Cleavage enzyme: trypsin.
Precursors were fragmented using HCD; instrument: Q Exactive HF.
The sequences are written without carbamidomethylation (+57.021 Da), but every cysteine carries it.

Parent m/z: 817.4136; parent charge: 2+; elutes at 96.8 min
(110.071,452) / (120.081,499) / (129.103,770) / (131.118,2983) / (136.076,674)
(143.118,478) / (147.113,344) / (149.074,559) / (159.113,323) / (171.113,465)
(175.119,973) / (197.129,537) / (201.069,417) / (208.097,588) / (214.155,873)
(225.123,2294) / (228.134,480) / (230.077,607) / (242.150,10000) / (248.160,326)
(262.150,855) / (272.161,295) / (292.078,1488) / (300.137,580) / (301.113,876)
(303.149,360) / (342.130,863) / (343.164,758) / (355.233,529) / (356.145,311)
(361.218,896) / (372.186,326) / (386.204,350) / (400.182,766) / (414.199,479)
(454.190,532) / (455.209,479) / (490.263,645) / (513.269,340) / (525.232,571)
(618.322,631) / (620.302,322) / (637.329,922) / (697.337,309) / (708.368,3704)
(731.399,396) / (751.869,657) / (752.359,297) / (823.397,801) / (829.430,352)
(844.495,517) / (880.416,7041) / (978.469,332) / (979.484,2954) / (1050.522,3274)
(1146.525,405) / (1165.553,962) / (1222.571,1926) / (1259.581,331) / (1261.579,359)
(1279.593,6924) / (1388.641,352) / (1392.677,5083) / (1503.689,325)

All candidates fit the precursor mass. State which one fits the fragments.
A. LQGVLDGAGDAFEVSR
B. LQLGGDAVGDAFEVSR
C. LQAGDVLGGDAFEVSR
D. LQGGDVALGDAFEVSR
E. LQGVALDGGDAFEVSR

The answer is B. Matched b and y fragment ions: 10 for A, 16 for B, 11 for C, 10 for D and 11 for E.

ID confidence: firm, 99%
Assigned peaks: 242.15: b2+, 880.42: y8+, 1279.59: y13+, 1392.68: y14+, 708.37: y6+, 1050.52: y10+, 979.48: y9+, 225.12: b2-NH3+, 1222.57: y12+, 175.12: y1+, 1165.55: y11+, 637.33: y5+, 361.22: y3+, 301.11: int. GGDA, 214.16: a2+, 262.15: y2+, 823.40: y7+, 343.16: int. LGGD, 751.87: y15-H2O++, 490.26: y4+, 230.08: int. GGD, 355.23: b3+, 120.08: imm(F), 228.13: int. LGG, 143.12: int. LG-CO, 171.11: int. LG, 1261.58: y13-H2O+, 620.30: y5-NH3+, 752.36: y15-NH3++